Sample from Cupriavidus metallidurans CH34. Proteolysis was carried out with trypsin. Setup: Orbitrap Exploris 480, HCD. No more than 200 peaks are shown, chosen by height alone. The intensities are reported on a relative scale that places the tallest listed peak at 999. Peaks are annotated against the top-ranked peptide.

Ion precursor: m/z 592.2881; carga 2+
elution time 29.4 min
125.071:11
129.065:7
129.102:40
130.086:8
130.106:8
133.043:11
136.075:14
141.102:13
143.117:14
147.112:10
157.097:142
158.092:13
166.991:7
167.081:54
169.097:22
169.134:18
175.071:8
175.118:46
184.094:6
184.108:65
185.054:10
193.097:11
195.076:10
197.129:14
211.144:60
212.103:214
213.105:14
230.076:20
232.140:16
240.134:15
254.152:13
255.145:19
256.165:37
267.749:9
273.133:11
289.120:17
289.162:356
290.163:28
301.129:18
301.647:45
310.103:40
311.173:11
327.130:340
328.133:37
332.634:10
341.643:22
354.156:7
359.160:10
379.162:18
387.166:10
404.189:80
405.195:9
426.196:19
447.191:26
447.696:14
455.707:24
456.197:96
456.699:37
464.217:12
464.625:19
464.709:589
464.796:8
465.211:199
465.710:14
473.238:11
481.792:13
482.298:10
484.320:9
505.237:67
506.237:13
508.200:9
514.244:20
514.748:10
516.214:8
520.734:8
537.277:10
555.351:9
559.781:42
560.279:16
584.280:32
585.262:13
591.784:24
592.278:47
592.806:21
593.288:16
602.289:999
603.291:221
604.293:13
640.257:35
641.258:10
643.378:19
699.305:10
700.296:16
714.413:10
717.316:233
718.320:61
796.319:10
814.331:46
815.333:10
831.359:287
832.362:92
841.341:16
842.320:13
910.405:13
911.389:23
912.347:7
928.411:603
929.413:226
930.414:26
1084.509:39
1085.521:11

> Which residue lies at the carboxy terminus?
Arginine, R.

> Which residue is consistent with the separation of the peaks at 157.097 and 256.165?
gap=99.068; residue=valine (V); residue mass=99.068

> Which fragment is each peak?
175.118 (y1), 232.140 (y2), 289.162 (y3), 404.189 (y4), 505.237 (y5), 602.289 (y6), 301.647 (y6++), 717.316 (y7), 359.160 (y7++), 831.359 (y8), 928.411 (y9), 464.709 (y9++), 514.244 (y10++), 1084.509 (y11), 157.097 (b2), 256.165 (b3), 158.092 (y1-NH3), 387.166 (y4-NH3), 584.280 (y6-H2O), 585.262 (y6-NH3), 699.305 (y7-H2O), 814.331 (y8-NH3), 910.405 (y9-H2O), 911.389 (y9-NH3), 455.707 (y9-H2O++), 456.197 (y9-NH3++), 129.102 (a2), 169.134 (internal-VP-CO), 184.108 (internal-PN-CO), 197.129 (internal-VP), 212.103 (internal-PN), 230.076 (internal-ND), 254.152 (internal-GVP), 311.173 (internal-VPN), 327.130 (internal-PND), 426.196 (internal-VPND), 640.257 (internal-PNDPTN(deam)), 130.106 (a2 13C), 213.105 (internal-PN 13C), 290.163 (y3 13C), 328.133 (internal-PND 13C), 405.195 (y4 13C), 456.699 (y9-NH3++ 13C), 465.211 (y9++ 13C), 465.710 (y9++ 13C2), 506.237 (y5 13C), 514.748 (y10++ 13C), 603.291 (y6 13C), 604.293 (y6 13C2), 641.258 (internal-PNDPTN(deam) 13C), 718.320 (y7 13C), 815.333 (y8-NH3 13C), 832.362 (y8 13C), 929.413 (y9 13C), 930.414 (y9 13C2), 1085.521 (y11 13C)

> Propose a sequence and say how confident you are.
VGVPNDPTN(deam)GGR (99%)

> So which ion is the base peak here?
m/z 602.289 is assigned as y6, that is, the last 6 residues (PTNGGR), charge 1+.

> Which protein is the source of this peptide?
DL-methionine transporter subunit periplasmic-binding component of ABC superfamily (metQ, Q1LQF4), residues 128 to 139.

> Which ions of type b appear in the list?
b2 and b3.

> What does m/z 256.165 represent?
At m/z 256.165: b3, corresponding to the first 3 residues (VGV), charge 1+.